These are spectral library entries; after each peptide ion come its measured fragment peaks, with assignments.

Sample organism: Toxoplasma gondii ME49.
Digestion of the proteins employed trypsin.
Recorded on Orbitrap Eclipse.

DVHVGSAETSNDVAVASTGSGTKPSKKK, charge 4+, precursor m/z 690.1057
129.102[0.090] (y1-H2O+)
143.117[0.096] (int(VA-CO))
147.112[0.064] (y1+)
171.112[0.106] (int(VA))
181.498[0.053]
187.108[0.069] (a2+)
202.082[0.062] (int(SN))
204.086[0.078]
215.102[0.051] (b2+)
230.078[0.040] (int(ND))
275.207[0.056] (y2+)
286.138[0.052] (int(DVA))
317.109[0.102] (int(SND))
329.145[0.047] (int(NDV))
352.162[0.218] (b3+)
418.158[0.083] (int(TSND))
439.705[0.039] (b9-H2O++)
448.707[0.056] (b9++)
451.229[0.105] (b4+)
483.220[0.059] (b10-H2O++)
508.254[0.052] (b5+)
559.829[0.083] (y11++)
577.269[0.043] (b6-H2O+)
587.388[0.166] (y5+)
588.746[0.041]
589.245[0.056]
595.286[0.059] (b6+)
597.757[0.086] (b12-H2O++)
598.254[0.089] (b12-NH3++)
598.743[0.051]
603.347[0.225] (y12++)
606.761[0.220] (b12++)
629.857[0.097] (y13-H2O++)
633.788[0.060]
638.757[0.053]
638.865[0.594] (y13++)
642.283[0.048]
648.311[0.123] (b7-H2O+)
666.317[0.090] (b7+)
679.389[0.065] (y14-H2O++)
688.400[0.535] (y14++)
714.915[0.100] (y15-H2O++)
723.919[1.000] (y15++)
773.452[0.209] (y16++)
795.364[0.306] (b8+)
830.969[0.156] (y17++)
873.557[0.076] (y8+)
878.398[0.115] (b9-H2O+)
887.987[0.124] (y18++)
896.416[0.130] (b9+)
897.400[0.056]
931.493[0.042] (y19++)
932.010[0.044]
947.432[0.049]
965.438[0.098] (b10-H2O+)
982.028[0.046] (y20++)
983.439[0.070] (b10+)
1017.608[0.139] (y10+)
1059.572[0.050]
1118.655[0.067] (y11+)
1205.690[0.122] (y12+)
1212.515[0.321] (b12+)
1276.720[0.143] (y13+)
1382.609[0.062] (b14+)
Match confidence: secure, 99%